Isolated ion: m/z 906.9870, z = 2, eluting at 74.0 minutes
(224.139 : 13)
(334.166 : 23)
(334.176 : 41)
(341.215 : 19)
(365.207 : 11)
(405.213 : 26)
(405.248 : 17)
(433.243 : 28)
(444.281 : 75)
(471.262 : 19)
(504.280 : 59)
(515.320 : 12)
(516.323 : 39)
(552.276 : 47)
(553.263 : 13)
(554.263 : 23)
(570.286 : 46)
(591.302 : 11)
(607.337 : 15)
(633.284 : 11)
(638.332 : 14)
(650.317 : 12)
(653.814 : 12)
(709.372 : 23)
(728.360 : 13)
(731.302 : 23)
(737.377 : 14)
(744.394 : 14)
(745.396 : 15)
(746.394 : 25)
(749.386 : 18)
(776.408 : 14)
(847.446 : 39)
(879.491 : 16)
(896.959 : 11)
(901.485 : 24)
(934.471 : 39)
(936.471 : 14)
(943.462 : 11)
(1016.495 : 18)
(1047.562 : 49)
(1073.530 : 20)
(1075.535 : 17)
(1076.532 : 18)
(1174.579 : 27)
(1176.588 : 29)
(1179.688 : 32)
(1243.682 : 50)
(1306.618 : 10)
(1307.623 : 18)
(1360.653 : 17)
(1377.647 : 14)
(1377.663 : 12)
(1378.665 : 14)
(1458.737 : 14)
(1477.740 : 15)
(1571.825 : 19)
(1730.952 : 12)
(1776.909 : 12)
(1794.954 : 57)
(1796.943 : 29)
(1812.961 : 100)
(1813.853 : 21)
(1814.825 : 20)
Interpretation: QLVNDPVLSANM(+15.99)QLVR
Est. probability: 99%
PTMs: oxidation on M12
Formula: C77H133N23O25S
Calculated monoisotopic mass: 1811.9564 Da
Explained intensity: 36%
Cleavages seen: 8 of 15
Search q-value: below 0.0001
Order taken from the database: Q1-L2, N4-D5, P6-V7, N11-M12, Q13-R16
Marked peaks: [(224.139, "b2-H2O"), (341.215, "b3"), (515.320, "y4"), (552.276, "b5-H2O"), (553.263, "b5-NH3"), (570.286, "b5"), (650.317, "b6-NH3"), (728.360, "y13-NH3++"), (749.386, "b7-NH3"), (776.408, "y6"), (847.446, "y7"), (879.491, "b8"), (934.471, "y8"), (1047.562, "y9"), (1179.688, "y11-CH4SO"), (1243.682, "y11"), (1571.825, "y14"), (1812.961, "precursor")]

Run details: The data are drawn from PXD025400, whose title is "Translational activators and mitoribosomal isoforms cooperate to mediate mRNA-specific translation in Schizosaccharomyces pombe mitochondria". Organism: Schizosaccharomyces pombe 927. Anti-cMyc immunoprecipitation from mitochondria (Mg2+), short SDS-PAGE migration, Coomassie staining, in-gel trypsin digestion; nanoElute C18 Aurora column 100 min gradient, timsTOF Pro PASEF DDA, m/z 100-1700. Sample conditions: material: mitochondria; extract: anti-cMyc immunoprecipitate. Enzymatic digestion was performed using trypsin. The data come from timsTOF Pro.